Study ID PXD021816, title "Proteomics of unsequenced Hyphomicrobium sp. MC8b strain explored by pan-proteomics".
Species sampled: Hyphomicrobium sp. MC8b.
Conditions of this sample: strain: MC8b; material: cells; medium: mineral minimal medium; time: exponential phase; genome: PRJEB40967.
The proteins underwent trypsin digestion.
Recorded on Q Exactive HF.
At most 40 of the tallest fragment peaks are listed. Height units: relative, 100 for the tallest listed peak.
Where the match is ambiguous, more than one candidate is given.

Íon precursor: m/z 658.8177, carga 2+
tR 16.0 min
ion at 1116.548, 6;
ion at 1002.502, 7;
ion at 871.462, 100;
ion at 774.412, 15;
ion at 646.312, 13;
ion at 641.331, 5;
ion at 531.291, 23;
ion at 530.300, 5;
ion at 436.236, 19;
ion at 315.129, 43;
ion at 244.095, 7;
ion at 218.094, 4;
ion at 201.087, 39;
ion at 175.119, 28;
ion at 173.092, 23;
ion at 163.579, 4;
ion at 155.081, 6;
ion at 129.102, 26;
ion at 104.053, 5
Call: AENMPKDNIER
Conf.: 0.99
Modifications: none
Molecular formula: C53H89N17O20S
Calculated monoisotopic mass: 1315.6190 Da
Error: +1.4 ppm
Matched intensity: 87%
Bond coverage: 7 of 10
Fragment assignments: 104.053 (imm M), 173.092 (a2), 175.119 (y1), 201.087 (b2), 244.095 (int(EN)), 315.129 (b3), 436.236 (y7^2), 531.291 (y4), 646.312 (y5), 774.412 (y6), 871.462 (y7), 1002.502 (y8), 1116.548 (y9)